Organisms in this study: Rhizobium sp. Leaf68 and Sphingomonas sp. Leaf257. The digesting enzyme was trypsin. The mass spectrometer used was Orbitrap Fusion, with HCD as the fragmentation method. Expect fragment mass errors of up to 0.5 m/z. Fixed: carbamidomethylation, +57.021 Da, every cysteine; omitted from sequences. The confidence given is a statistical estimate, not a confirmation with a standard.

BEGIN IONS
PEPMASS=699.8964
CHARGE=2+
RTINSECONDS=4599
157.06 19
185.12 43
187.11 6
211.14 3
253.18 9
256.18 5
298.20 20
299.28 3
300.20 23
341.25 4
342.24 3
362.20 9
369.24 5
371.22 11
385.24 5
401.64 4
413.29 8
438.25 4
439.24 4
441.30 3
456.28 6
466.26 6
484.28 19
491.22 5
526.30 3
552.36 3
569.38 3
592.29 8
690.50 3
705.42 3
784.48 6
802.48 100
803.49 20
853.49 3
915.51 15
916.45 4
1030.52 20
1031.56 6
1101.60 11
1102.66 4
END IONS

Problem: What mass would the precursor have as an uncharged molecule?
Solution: Using (m/z − 1.00728) × 2, the mass is 1397.778 Da.

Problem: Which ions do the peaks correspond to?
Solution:
ion	m/z
y4	362.20
y5 +E	491.22
y6 +T	592.29
y7 +L	705.42
y8 +P	802.48
y8(2+)	401.64
y9 +L	915.51
y10 +D	1030.52
y11 +A	1101.60
b2 +IA	185.12
b3 +L	298.20
b4 +A	369.24
b5 +D	484.28
y8-18	784.48
b5-18	466.26
a2	157.06
a4	341.25
a5	456.28
a6	569.38
y8+i	803.49
y9+i	916.45
y10+i	1031.56
y11+i	1102.66

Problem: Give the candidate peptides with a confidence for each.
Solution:
1. IALADLPLTEGGTK - confident, 99%

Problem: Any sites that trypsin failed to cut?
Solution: Count: 0.

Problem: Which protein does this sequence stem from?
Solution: TonB-dependent receptor (N4G62_03920, A0ABU5LMK3, Sphingomonas sanguinis), residues 742 to 755.

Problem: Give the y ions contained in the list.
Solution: y4, y5, y6, y7, y8, y9, y10 and y11.

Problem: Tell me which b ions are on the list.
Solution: b2, b3, b4 and b5.